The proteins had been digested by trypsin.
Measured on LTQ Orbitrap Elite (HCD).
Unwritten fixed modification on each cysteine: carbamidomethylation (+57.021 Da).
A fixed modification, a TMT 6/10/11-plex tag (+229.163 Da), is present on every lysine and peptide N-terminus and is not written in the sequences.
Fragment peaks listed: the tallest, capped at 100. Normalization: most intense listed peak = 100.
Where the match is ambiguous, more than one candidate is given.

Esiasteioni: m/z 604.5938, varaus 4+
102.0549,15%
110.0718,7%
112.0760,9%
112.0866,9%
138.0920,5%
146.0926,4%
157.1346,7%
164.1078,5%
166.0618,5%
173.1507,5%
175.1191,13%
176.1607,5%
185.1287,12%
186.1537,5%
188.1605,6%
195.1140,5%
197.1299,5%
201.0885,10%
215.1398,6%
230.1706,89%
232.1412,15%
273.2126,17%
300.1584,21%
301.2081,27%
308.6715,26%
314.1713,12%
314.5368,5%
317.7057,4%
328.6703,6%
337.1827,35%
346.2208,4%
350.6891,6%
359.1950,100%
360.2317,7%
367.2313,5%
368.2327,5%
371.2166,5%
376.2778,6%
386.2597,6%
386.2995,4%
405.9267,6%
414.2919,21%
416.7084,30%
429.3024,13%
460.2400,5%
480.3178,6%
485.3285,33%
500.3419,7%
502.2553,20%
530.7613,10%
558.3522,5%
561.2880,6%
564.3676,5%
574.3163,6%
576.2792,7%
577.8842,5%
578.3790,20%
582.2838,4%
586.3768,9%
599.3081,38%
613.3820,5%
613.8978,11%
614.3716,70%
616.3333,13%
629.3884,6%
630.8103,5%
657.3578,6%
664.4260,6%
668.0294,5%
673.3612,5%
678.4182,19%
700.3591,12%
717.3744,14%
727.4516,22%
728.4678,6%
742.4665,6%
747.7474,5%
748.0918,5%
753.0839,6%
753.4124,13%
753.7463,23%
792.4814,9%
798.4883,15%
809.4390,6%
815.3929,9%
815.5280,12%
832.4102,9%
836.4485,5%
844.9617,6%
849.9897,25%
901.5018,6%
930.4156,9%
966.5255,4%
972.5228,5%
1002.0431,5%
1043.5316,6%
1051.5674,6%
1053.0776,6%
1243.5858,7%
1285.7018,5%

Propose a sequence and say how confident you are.
1. ALAEIAKAELDDTPMRGR, very strong

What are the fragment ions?
102.0549 imm E
112.0866 imm R-NH3
157.1346 int. LA-CO
175.1191 y1
185.1287 int. LA
201.0885 int. AE
230.1706 whole tag
232.1412 y2
273.2126 a1
300.1584 y5-NH3 2+
301.2081 b1
308.6715 y5 2+
314.1713 int. LAE
359.1950 y6 2+
371.2166 y3-NH3
386.2995 a2
414.2919 b2
416.7084 y7 2+
429.3024 int. AK
485.3285 b3
500.3419 int. AKA
502.2553 y4-NH3
530.7613 y9 2+
578.3790 b7 2+
586.3768 a4
599.3081 y5-NH3
613.8978 b8 2+
614.3716 b4
616.3333 y5
630.8103 y11 2+
668.0294 y16 3+
678.4182 b9 2+
700.3591 y6-NH3
717.3744 y6
727.4516 b5
747.7474 b17 3+
792.4814 b11 2+
798.4883 b6
809.4390 y12 2+
815.3929 y7-NH3
832.4102 y7
836.4485 y13-NH3 2+
844.9617 y13 2+
849.9897 b12 2+
901.5018 y14 2+
930.4156 y8-NH3
1243.5858 y11-NH3